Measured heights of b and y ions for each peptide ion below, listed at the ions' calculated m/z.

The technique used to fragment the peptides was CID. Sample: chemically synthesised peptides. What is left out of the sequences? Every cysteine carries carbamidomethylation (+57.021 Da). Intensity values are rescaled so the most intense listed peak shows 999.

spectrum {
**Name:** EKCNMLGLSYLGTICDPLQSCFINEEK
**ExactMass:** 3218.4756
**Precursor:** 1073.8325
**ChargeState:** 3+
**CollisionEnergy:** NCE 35
388.675 30 = b6++;
405.198 45 = y3;
473.728 30 = b8++;
513.732 45 = y8++;
517.244 60 = b9++;
519.241 313 = y4;
532.218 89 = b4;
577.761 45 = y9++;
598.776 30 = b10++;
632.325 194 = y5;
634.303 104 = y10++;
655.318 60 = b11++;
663.259 60 = b5;
682.829 641 = y11++;
683.828 179 = b12++;
734.352 45 = b13++;
740.343 134 = y12++;
776.343 164 = b6;
779.393 224 = y6;
790.894 45 = b14++;
820.358 298 = y13++;
833.364 60 = b7;
876.900 283 = y14++;
927.424 149 = y15++;
928.423 492 = b16++;
939.424 239 = y7;
946.448 313 = b8;
955.935 581 = y16++;
976.949 60 = b17++;
1012.477 283 = y17++;
1026.456 999 = y8;
1033.480 298 = b9;
1094.008 60 = y18++;
1097.521 45 = b19++;
1137.525 775 = y19++;
1141.037 30 = b20++;
1154.515 447 = y9;
1194.067 104 = y20++;
1196.544 134 = b10;
1221.052 75 = b21++;
1222.577 477 = y21++;
1267.599 119 = y10;
1279.119 179 = y22++;
1294.586 104 = b22++;
1309.628 268 = b11;
1344.640 268 = y23++;
1351.128 30 = b23++;
1364.651 805 = y11;
1366.649 358 = b12;
1401.661 30 = y24++;
1408.150 89 = b24++;
1467.697 104 = b13;
1472.671 194 = b25++;
1479.678 343 = y12;
1481.676 224 = y25++;
1545.724 30 = y26++;
1580.781 89 = b14;
1639.709 358 = y13;
1740.812 15 = b15;
1752.793 60 = y14;
1855.839 134 = b16;
1910.862 60 = y16
}

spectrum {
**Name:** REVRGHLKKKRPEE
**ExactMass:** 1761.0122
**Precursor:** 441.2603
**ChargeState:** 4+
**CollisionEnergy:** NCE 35
148.060 10 = y1;
271.164 20 = b4++;
286.151 280 = b2;
326.198 140 = b8+++;
329.680 30 = y5++;
368.204 130 = b6++;
368.896 230 = b9+++;
374.156 30 = y3;
385.219 90 = b3;
388.900 20 = y9+++;
393.727 240 = y6++;
407.907 20 = y10+++;
411.595 90 = b10+++;
424.746 130 = b7++;
457.775 60 = y7++;
463.629 90 = b11+++;
488.794 619 = b8++;
492.963 999 = y12+++;
514.317 50 = y8++;
530.257 90 = y4;
535.978 20 = y13+++;
538.994 190 = b13+++;
552.841 90 = b9++;
582.846 40 = y9++;
611.357 30 = y10++;
658.352 250 = y5;
786.447 120 = y6
}

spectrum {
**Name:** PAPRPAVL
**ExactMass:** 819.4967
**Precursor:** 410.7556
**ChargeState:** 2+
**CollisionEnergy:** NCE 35
132.102 40 = y1;
169.097 310 = b2;
231.170 10 = y2;
295.674 20 = b6++;
326.711 130 = y6++;
345.208 240 = b7++;
399.260 40 = y4;
422.251 50 = b4;
590.341 40 = b6;
652.414 999 = y6;
689.409 160 = b7;
723.451 50 = y7
}

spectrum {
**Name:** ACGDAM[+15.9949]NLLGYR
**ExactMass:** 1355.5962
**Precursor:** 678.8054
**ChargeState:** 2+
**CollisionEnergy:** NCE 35
232.075 120 = b2;
289.096 20 = b3;
338.182 130 = y2;
395.204 999 = y3;
404.123 110 = b4;
475.161 70 = b5;
508.288 539 = y4;
563.271 60 = y10++;
621.372 140 = y5;
622.196 160 = b6;
643.287 180 = y11++;
735.415 260 = y6;
736.239 150 = b7;
849.323 200 = b8;
882.450 260 = y7;
953.487 300 = y8;
962.407 400 = b9;
1019.428 50 = b10;
1068.514 110 = y9;
1125.536 769 = y10;
1182.492 160 = b11
}

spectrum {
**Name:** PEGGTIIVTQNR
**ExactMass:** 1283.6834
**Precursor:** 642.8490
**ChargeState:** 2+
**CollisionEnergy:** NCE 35
227.103 130 = b2;
284.124 80 = b3;
289.162 40 = y2;
341.146 70 = b4;
417.220 120 = y3;
422.256 30 = y7++;
442.193 110 = b5;
501.291 40 = y9++;
518.268 589 = y4;
529.801 20 = y10++;
555.277 310 = b6;
594.323 20 = y11++;
617.337 749 = y5;
668.361 160 = b7;
730.421 999 = y6;
767.430 160 = b8;
843.505 440 = y7;
868.477 40 = b9;
944.552 110 = y8;
996.536 30 = b10;
1001.574 80 = y9;
1058.595 609 = y10;
1110.579 20 = b11;
1187.638 80 = y11
}

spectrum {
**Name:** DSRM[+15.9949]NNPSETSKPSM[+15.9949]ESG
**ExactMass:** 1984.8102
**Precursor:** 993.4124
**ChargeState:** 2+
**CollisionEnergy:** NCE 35
623.234 541 = y6;
734.289 166 = b6;
751.329 83 = y7;
838.361 83 = y8;
912.380 83 = b16++;
918.373 42 = b8;
935.899 999 = y17++;
939.409 166 = y9;
1047.416 166 = b9;
1148.464 42 = b10;
1235.496 83 = b11;
1252.536 125 = y12;
1363.591 624 = b12
}

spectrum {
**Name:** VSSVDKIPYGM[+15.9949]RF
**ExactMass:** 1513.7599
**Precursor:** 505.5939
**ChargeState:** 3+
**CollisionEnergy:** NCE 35
166.086 67 = y1;
187.108 83 = b2;
263.626 17 = y4++;
365.211 33 = b7++;
373.208 17 = b4;
393.684 633 = y6++;
413.737 100 = b8++;
450.226 150 = y7++;
469.223 33 = y3;
488.235 117 = b5;
495.269 33 = b9++;
514.273 50 = y8++;
526.244 100 = y4;
571.787 316 = y9++;
616.330 33 = b6;
621.321 216 = y10++;
664.837 999 = y11++;
675.348 100 = b12++;
689.308 50 = y5;
708.353 283 = y12++;
729.414 200 = b7;
786.360 100 = y6
}

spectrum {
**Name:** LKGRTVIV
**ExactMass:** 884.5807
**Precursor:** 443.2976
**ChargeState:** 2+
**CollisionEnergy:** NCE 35
231.170 70 = y2;
242.186 60 = b2;
328.216 100 = b6++;
384.758 999 = b7++;
386.756 210 = y7++;
644.409 509 = y6;
655.425 190 = b6;
768.509 100 = b7;
772.504 20 = y7
}

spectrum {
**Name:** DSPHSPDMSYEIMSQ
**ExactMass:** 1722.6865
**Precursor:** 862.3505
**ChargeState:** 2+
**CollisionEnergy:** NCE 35
300.119 20 = b3;
365.149 290 = y3;
368.648 10 = b7++;
437.178 30 = b4;
478.233 110 = y4;
524.210 80 = b5;
559.216 40 = b10++;
607.276 110 = y5;
621.263 20 = b6;
623.738 90 = b11++;
680.280 430 = b12++;
712.795 50 = y12++;
736.290 190 = b7;
745.800 480 = b13++;
761.321 579 = y13++;
770.339 200 = y6;
789.316 999 = b14++;
804.837 330 = y14++;
867.330 20 = b8;
954.362 130 = b9;
988.411 90 = y8;
1103.438 40 = y9;
1117.426 250 = b10;
1200.491 80 = y10;
1246.468 420 = b11;
1287.523 50 = y11;
1359.552 889 = b12;
1490.593 799 = b13;
1577.625 250 = b14
}

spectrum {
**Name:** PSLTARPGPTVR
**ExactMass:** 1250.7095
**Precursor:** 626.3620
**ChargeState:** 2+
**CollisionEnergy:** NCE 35
185.092 107 = b2;
274.187 143 = y2;
298.176 143 = b3;
362.211 36 = b7++;
390.722 71 = b8++;
391.735 71 = y7++;
399.224 143 = b4;
427.254 143 = y8++;
439.248 36 = b9++;
470.261 250 = b5;
472.288 178 = y4;
477.778 143 = y9++;
489.772 143 = b10++;
529.309 214 = y5;
534.320 250 = y10++;
539.306 214 = b11++;
577.836 321 = y11++;
723.415 71 = b7;
780.436 214 = b8;
782.463 71 = y7;
853.500 36 = y8;
877.489 36 = b9;
954.548 71 = y9;
978.537 178 = b10;
1077.605 999 = b11
}

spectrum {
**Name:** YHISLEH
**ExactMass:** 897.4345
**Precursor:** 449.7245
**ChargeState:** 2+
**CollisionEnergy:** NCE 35
156.077 160 = y1;
251.126 20 = b4++;
285.119 50 = y2;
301.130 979 = b2;
368.193 519 = y6++;
372.190 140 = b6++;
398.203 40 = y3;
414.214 290 = b3;
485.235 340 = y4;
501.246 20 = b4;
598.320 999 = y5;
614.330 20 = b5;
735.378 10 = y6;
743.372 180 = b6
}

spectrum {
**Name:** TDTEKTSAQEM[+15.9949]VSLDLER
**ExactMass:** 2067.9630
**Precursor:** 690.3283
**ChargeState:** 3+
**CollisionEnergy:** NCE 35
217.082 20 = b2;
304.162 70 = y2;
318.130 20 = b3;
416.232 10 = y7++;
417.246 100 = y3;
447.172 40 = b4;
481.725 40 = b9++;
489.750 100 = y8++;
532.273 370 = y4;
546.246 120 = b10++;
554.271 110 = y9++;
575.267 100 = b5;
618.300 180 = y10++;
619.764 380 = b11++;
645.357 350 = y5;
653.819 30 = y11++;
669.298 759 = b12++;
676.315 80 = b6;
712.814 120 = b13++;
732.389 999 = y6;
747.859 80 = y13++;
763.347 80 = b7;
769.356 60 = b14++;
811.906 50 = y14++;
826.870 100 = b15++;
831.457 350 = y7;
834.384 90 = b8;
876.428 70 = y15++;
883.412 70 = b16++;
926.951 340 = y16++;
947.933 130 = b17++;
962.443 130 = b9;
978.492 140 = y8;
984.465 20 = y17++;
1091.485 60 = b10;
1107.535 100 = y9;
1238.521 30 = b11
}

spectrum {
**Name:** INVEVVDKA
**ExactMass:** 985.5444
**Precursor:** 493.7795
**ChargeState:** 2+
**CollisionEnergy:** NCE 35
218.150 60 = y2;
228.134 539 = b2;
327.203 210 = b3;
333.177 160 = y3;
380.216 40 = y7++;
432.245 340 = y4;
437.237 50 = y8++;
449.256 290 = b8++;
456.245 160 = b4;
531.314 350 = y5;
555.314 360 = b5;
654.382 250 = b6;
660.356 619 = y6;
759.425 999 = y7;
769.409 190 = b7;
873.468 170 = y8;
897.504 60 = b8
}